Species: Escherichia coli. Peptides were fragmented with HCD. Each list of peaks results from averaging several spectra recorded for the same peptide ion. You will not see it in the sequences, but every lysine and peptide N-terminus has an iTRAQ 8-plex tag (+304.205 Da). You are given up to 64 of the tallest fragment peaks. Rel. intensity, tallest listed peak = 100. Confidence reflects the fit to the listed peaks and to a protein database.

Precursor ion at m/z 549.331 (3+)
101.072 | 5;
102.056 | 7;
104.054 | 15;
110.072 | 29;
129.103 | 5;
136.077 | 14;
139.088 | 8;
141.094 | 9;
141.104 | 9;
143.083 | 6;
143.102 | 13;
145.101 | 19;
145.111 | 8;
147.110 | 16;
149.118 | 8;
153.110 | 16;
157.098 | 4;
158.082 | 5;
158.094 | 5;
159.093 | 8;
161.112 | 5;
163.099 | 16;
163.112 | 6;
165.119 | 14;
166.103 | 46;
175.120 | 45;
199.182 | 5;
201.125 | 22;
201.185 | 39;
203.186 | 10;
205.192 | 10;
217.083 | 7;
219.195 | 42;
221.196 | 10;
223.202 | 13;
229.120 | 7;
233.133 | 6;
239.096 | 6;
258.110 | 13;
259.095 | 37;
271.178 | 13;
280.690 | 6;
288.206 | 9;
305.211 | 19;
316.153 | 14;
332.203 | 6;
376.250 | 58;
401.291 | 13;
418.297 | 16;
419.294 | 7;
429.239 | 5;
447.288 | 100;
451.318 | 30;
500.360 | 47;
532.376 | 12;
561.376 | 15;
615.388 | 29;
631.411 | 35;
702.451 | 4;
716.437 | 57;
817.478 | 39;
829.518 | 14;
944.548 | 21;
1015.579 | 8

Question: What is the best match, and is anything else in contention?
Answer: AALAADITDVIIR [confident, 99%]

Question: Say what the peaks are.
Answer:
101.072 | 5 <unknown>;
102.056 | 7 <unknown>;
104.054 | 15 <unknown>;
110.072 | 29 <unknown>;
129.103 | 5 <unknown>;
136.077 | 14 <unknown>;
139.088 | 8 <unknown>;
141.094 | 9 <unknown>;
141.104 | 9 <unknown>;
143.083 | 6 <internal-AA>;
143.102 | 13 <unknown>;
145.101 | 19 <unknown>;
145.111 | 8 <unknown>;
147.110 | 16 <unknown>;
149.118 | 8 <unknown>;
153.110 | 16 <unknown>;
157.098 | 4 <unknown>;
158.082 | 5 <unknown>;
158.094 | 5 <y1-NH3>;
159.093 | 8 <unknown>;
161.112 | 5 <unknown>;
163.099 | 16 <unknown>;
163.112 | 6 <unknown>;
165.119 | 14 <unknown>;
166.103 | 46 <unknown>;
175.120 | 45 <y1>;
199.182 | 5 <unknown>;
201.125 | 22 <internal-DI-CO>;
201.185 | 39 <unknown>;
203.186 | 10 <unknown>;
205.192 | 10 <unknown>;
217.083 | 7 <internal-TD>;
219.195 | 42 <unknown>;
221.196 | 10 <unknown>;
223.202 | 13 <unknown>;
229.120 | 7 <internal-DI>;
233.133 | 6 <unknown>;
239.096 | 6 <unknown>;
258.110 | 13 <internal-AAD>;
259.095 | 37 <unknown>;
271.178 | 13 <y2-NH3>;
280.690 | 6 <unknown>;
288.206 | 9 <y2>;
305.211 | 19 <intact tag>;
316.153 | 14 <internal-TDV>;
332.203 | 6 <unknown>;
376.250 | 58 <b1>;
401.291 | 13 <y3>;
418.297 | 16 <unknown>;
419.294 | 7 <a2>;
429.239 | 5 <internal-ITDV>;
447.288 | 100 <b2>;
451.318 | 30 <unknown>;
500.360 | 47 <y4>;
532.376 | 12 <a3>;
561.376 | 15 <unknown>;
615.388 | 29 <y5>;
631.411 | 35 <b4>;
702.451 | 4 <b5>;
716.437 | 57 <y6>;
817.478 | 39 <b6>;
829.518 | 14 <y7>;
944.548 | 21 <y8>;
1015.579 | 8 <y9>

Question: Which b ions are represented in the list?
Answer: b1, b2, b4, b5 and b6.

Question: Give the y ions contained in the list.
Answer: y1, y2, y3, y4, y5, y6, y7, y8 and y9.

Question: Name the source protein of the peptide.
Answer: Tautomerase PptA (pptA, P31992), residues 19 to 31.

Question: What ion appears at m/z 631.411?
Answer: Ion: b4. m/z: 631.411. Corresponds to the first 4 residues (AALA), charge 1+.